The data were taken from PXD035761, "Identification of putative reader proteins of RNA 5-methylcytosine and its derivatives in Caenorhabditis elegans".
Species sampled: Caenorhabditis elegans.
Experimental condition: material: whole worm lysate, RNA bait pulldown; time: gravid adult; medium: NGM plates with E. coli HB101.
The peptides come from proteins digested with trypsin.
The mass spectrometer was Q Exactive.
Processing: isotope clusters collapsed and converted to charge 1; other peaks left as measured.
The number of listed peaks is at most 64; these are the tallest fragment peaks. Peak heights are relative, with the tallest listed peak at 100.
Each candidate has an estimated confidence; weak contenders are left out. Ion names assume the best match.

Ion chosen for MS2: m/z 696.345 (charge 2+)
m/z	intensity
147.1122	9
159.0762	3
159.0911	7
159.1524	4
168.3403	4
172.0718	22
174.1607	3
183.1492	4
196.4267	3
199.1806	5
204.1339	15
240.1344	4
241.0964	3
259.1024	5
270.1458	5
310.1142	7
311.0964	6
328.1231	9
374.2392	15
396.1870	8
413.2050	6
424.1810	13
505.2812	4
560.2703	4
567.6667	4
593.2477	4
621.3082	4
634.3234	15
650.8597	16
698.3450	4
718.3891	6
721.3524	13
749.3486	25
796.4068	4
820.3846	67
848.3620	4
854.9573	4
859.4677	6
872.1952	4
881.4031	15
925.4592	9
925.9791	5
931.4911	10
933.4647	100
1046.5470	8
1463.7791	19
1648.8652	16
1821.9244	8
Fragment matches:
147.1122: y1 +K
204.1339: y2 +G
374.2392: y4 +GL
505.2812: y5 +M
634.3234: y6 +E
749.3486: y7 +D
820.3846: y8 +A
933.4647: y9 +L
1046.5470: y10 +I
172.0718: b2 +GN
259.1024: b3 +S
241.0964: b3-18
328.1231: b4-18
Assignment: GNSSILADEMGLGK (almost certain)
PTMs: none; Calculated monoisotopic mass: 1390.6762 Da; Cleavages seen: 11 of 13; Measured neutral mass: 1390.675 Da; Residues the ladder does not order: G1-N2, G11-L12